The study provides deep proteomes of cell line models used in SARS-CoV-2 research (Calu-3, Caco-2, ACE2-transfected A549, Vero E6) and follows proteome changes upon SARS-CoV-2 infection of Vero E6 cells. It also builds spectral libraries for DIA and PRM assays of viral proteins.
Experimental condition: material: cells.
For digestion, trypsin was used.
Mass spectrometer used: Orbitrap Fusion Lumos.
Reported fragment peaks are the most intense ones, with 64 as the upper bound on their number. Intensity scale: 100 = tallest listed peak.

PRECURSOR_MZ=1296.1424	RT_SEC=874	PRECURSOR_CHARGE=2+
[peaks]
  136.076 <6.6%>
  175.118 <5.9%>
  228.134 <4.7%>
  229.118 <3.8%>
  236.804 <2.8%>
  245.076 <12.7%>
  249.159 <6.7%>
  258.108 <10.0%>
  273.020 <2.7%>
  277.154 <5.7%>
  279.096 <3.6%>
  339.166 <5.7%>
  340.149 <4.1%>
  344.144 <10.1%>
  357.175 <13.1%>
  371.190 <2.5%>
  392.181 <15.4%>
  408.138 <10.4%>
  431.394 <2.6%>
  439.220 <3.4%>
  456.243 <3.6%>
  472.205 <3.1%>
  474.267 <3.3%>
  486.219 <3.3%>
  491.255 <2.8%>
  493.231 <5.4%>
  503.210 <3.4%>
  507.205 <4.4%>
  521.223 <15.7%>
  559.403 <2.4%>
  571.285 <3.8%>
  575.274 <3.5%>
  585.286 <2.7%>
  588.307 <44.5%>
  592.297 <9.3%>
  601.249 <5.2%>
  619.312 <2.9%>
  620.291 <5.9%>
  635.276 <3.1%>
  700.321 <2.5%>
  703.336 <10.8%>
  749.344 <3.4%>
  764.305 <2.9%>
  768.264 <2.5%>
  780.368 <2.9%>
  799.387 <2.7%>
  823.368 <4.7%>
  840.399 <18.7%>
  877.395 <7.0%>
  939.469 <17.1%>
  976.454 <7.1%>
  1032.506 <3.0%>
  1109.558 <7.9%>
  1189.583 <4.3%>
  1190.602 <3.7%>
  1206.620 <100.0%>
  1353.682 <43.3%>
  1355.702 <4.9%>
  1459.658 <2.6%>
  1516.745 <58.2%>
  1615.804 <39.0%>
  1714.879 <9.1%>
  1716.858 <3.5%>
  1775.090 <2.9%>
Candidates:
#1 LYDEVQEVVYFPAVVHDNLGER, almost certain, 99%
Modified residues: none
Backbone bonds with an ion: 16 of 21
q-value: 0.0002
Order not shown by the fragments: L1-Y2, Q6-E7, A13-V14, L19-E21
Ions assigned: 175.118: y1 | 474.267: y4 | 588.307: y5 | 703.336: y6 | 840.399: y7 | 939.469: y8 | 1109.558: y10 | 1206.620: y11 | 1353.682: y12 | 1516.745: y13 | 1615.804: y14 | 1714.879: y15 | 277.154: b2 | 392.181: b3 | 521.223: b4 | 620.291: b5 | 877.395: b7 | 976.454: b8 | 571.285: y5-NH3 | 823.368: y7-NH3 | 1189.583: y11-NH3 | 503.210: b4-H2O | 249.159: a2 | 493.231: a4 | 592.297: a5 | 228.134: int(VQ) | 229.118: int(EV) | 245.076: int(DE) | 258.108: int(QE) | 279.096: int(YD) | 339.166: int(EVQ-H2O) | 344.144: int(DEV) | 357.175: int(EVQ) | 408.138: int(YDE) | 456.243: int(VQEV) | 472.205: int(DEVQ) | 486.219: int(EVQE) | 507.205: int(YDEV) | 136.076: immonium Y